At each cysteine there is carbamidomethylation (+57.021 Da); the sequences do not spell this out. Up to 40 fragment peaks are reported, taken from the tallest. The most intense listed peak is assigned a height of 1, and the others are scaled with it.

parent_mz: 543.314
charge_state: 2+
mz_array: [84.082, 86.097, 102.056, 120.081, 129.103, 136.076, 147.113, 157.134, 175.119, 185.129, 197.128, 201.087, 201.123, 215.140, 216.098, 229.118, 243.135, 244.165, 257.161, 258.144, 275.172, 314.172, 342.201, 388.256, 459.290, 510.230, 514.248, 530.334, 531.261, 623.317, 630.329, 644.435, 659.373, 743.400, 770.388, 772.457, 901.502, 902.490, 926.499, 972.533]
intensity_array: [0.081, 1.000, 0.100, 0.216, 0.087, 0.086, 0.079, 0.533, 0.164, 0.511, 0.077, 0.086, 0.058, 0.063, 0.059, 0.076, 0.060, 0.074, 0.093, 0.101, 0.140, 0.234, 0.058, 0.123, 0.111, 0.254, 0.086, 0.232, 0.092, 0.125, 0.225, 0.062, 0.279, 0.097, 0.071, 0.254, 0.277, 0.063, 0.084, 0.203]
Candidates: {"LSPSELAIQK": "99%"}
Molecular formula: C48H84N12O16
Calculated monoisotopic mass: 1084.6128 Da
Explained intensity: 37%
Cleavages seen: 7 of 9
Organism: Sordaria macrospora
Neutral mass: 1084.613 Da
Order not shown by the fragments: P3-E5
Fragment assignments:
m/z 147.113: y1 +K
m/z 275.172: y2 +Q
m/z 388.256: y3 +I
m/z 459.290: y4 +A
m/z 972.533: y9
m/z 201.123: b2 +LS
m/z 514.248: b5 +PSE
m/z 129.103: y1-H2O
m/z 257.161: y2-H2O
m/z 258.144: y2-NH3
m/z 314.172: int. ELA
m/z 84.082: K-NH3 immonium
m/z 86.097: L/I immonium
m/z 102.056: E immonium

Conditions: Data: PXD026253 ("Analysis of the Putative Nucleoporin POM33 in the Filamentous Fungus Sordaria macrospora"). Sample source (organism): Sordaria macrospora. The sample: material: mycelium; medium: biomalt maize medium (BMM), liquid; time: 3 days growth; extract: anti-TagRFP-T pulldown, in-gel tryptic digest. The protein sample was treated with trypsin for digestion. The mass spectrometer was Q Exactive HF. Processing: isotope clusters collapsed and converted to charge 1; other peaks left as measured.